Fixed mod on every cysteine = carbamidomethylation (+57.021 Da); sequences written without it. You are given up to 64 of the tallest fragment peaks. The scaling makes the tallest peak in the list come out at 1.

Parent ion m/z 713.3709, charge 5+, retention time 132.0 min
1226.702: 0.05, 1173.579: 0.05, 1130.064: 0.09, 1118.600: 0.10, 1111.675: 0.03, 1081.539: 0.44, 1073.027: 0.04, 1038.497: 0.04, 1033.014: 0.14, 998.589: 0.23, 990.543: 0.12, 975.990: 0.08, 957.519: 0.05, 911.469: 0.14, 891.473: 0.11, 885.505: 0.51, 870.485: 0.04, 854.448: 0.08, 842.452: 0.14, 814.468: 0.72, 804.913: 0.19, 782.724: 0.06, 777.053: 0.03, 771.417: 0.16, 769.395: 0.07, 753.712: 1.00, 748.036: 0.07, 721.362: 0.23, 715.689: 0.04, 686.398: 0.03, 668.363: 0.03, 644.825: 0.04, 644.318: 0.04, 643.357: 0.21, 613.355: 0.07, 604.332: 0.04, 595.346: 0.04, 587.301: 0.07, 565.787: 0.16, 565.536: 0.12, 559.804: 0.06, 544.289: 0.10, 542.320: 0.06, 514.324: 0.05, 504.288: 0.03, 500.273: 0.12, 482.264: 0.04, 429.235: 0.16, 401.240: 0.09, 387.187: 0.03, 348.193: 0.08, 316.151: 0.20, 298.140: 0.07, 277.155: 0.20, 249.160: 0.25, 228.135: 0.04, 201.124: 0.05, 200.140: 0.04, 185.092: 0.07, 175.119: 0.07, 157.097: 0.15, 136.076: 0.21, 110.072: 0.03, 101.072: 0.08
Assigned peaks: y_1 +R 175.119; y_5++ 387.187; y_8++ +PFR 587.301; y_9++ +N 644.318; y_11++ +IH 769.395; y_12++ +A 804.913; y_13++ +V 854.448; y_14++ +N 911.469; y_15++ +E 975.990; y_16++ +N 1033.014; y_17++ +P 1081.539; y_17+++ 721.362; y_18++ +P 1130.064; y_18+++ 753.712; y_19+++ +S 782.724; b_2 +YL 277.155; b_3 +A 348.193; b_9 891.473; b_10 +V 990.543; b_11 +Q 1118.600; b_11++ 559.804; y_17-NH3++ 1073.027; a_2 249.160; internal GV 157.097; internal SP 185.092; internal VQ-CO 200.140; internal VQ 228.135; internal PKGFGG 544.289; immonium Q 101.072; immonium H 110.072; immonium Y 136.076; y_9++ 13C 644.825
Sequence: YLAPKGFGGVQVSPPNENVAIHNPFRPWWER 99%
Modifications: none; Order not fixed by the main ion series: Y1-L2, P4-G9, I21-H22, P24-R26, P27-E30

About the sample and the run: Derived from Homo sapiens. Conditions of this sample: material: stimulated saliva; extract: LysC and trypsin digest; method: nano-LC C18 reversed phase, Q Exactive HF, top12 DDA HCD. Proteolysis was carried out with trypsin. Acquired with HCD fragmentation.